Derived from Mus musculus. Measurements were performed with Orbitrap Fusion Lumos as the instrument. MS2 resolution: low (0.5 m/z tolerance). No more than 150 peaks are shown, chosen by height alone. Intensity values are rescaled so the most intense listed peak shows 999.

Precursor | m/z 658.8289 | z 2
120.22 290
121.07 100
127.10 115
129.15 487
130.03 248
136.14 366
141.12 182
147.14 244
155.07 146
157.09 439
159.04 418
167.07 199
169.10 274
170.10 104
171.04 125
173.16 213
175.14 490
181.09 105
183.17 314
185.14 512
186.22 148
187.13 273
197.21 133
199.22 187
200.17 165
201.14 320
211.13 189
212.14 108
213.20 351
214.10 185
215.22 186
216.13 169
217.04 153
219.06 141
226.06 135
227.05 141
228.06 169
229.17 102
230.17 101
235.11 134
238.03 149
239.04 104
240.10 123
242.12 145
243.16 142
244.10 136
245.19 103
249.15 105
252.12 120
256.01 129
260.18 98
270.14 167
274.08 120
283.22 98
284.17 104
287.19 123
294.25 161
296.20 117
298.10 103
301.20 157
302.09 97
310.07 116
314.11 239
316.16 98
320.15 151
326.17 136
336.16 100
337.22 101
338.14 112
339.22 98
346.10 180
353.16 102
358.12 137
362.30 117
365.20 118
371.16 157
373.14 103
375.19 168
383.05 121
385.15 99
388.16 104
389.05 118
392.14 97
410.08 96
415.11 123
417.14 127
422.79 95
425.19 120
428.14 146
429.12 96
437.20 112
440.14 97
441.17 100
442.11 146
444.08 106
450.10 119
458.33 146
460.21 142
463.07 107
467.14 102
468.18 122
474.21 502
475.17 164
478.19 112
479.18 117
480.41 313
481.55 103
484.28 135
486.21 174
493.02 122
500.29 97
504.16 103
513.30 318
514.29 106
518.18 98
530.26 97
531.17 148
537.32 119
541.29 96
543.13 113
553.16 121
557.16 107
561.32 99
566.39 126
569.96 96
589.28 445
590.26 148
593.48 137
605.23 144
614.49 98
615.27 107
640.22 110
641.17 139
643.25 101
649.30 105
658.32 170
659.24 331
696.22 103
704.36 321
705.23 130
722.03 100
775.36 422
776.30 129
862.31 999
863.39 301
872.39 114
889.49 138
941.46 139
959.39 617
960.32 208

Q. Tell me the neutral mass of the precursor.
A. Result 1315.643 Da; calc: (m/z − 1.00728) × 2.

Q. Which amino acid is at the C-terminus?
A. R (arginine).

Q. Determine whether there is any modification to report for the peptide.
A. Yes, it carries ammonia loss on the N-terminus.

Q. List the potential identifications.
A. {"(-17.03)-QVFPSADDVSIR": 0.99}

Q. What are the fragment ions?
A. 157.09 y1-H2O | 175.14 y1 | 183.17 a2 | 211.13 b2 | 358.12 b3 | 375.19 y3 | 437.20 b4-H2O | 474.21 y4 | 475.17 y4 isotope | 480.41 y9++ | 589.28 y5 | 590.26 y5 isotope | 704.36 y6 | 705.23 y6 isotope | 775.36 y7 | 776.30 y7 isotope | 862.31 y8 | 863.39 y8 isotope | 959.39 y9 | 960.32 y9 isotope

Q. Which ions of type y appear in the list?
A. y1, y3, y4, y5, y6, y7, y8 and y9.

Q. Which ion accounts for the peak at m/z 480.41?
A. Ion: y9++. m/z: 480.41. Corresponds to the last 9 residues (PSADDVSIR), charge 2+.